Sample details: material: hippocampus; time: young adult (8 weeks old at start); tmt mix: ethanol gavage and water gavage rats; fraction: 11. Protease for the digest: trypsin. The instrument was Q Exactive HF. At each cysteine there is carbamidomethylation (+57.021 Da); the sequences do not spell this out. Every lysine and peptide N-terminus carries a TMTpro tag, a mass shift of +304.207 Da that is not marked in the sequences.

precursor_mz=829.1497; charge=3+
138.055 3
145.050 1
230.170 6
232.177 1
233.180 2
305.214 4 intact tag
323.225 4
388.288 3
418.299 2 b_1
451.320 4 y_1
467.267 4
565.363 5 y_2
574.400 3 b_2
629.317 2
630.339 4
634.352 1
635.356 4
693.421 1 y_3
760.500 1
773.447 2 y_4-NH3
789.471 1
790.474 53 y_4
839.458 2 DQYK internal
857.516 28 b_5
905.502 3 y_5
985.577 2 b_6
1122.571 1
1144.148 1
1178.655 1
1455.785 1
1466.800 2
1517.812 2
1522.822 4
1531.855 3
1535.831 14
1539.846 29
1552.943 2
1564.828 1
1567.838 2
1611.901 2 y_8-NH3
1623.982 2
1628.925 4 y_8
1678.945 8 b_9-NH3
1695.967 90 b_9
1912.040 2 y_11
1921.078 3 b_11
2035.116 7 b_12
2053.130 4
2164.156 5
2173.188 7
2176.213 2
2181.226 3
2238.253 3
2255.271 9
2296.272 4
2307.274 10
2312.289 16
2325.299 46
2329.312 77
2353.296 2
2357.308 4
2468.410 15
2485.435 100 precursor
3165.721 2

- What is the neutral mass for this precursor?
  In daltons, 2484.427, from (m/z − 1.00728) × 3.

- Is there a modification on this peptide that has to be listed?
  Modifications to report: none.

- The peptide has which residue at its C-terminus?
  Lysine, symbol K.

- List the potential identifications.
  IRPADQYKDPQNK (prob. 0.99)

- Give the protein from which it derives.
  Unconventional myosin-VI (Myo6, A0A8I6ACM8), residues 1185 to 1197; the same sequence is also encoded elsewhere (other genes: 1).

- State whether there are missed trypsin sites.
  1 found, after K8.

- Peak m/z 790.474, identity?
  The ion y_4 gives the peak at m/z 790.474; it corresponds to the last 4 residues (PQNK), charge 1+.